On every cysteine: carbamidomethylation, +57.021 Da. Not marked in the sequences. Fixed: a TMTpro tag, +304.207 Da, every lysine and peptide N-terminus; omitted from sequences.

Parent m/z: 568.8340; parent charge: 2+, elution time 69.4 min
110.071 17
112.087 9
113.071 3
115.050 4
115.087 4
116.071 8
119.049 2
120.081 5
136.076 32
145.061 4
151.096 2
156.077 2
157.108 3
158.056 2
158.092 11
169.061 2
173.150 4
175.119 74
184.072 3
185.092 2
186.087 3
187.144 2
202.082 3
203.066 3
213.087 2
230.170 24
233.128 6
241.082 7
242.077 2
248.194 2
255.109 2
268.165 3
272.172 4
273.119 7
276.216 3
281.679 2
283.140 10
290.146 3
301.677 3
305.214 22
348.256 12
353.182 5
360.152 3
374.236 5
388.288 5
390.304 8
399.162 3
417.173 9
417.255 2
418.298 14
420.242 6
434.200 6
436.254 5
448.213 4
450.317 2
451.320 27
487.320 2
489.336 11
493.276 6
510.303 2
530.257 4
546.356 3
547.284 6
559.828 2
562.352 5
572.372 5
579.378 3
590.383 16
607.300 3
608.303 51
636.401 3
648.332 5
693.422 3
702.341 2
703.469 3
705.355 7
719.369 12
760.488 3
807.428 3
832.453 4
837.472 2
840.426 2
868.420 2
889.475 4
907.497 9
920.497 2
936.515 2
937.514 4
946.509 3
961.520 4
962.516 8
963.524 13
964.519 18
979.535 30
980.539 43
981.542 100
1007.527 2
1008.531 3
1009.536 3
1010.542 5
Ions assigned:
  112.09 immonium R-NH3
  157.11 y1-H2O
  158.09 y1-NH3
  175.12 y1
  273.12 y2-NH3
  290.15 y2
  305.21 tag ion
  360.15 y3-NH3
  390.30 a1
  417.17 y4-NH3
  418.30 b1
  434.20 y4
  489.34 b2
  530.26 y5-NH3
  547.28 y5
  559.83 precursor-H2O(2+)
  572.37 b3-H2O
  590.38 b3
  648.33 y6
  702.34 y7-NH3
  703.47 b4
  719.37 y7
  760.49 b5
Peptide matches:
#1 LATIGSDR: 0.55
#2 IATIGSDR: 0.40
These differ only by I and L, which have the same mass.

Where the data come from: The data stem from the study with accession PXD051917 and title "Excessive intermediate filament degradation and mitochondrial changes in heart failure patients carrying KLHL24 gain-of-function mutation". Species sampled: Homo sapiens. The study asks how a gain-of-function mutation in the ubiquitin ligase adaptor KLHL24 causes heart failure. It compares patient-derived induced pluripotent stem cell cardiomyocytes carrying the mutation with gene-repaired isogenic controls by TMT proteomics, and patient left ventricle tissue with control tissue by label-free proteomics. The peptides come from proteins digested with trypsin. MS/MS on Orbitrap Exploris 480, fragmentation by HCD.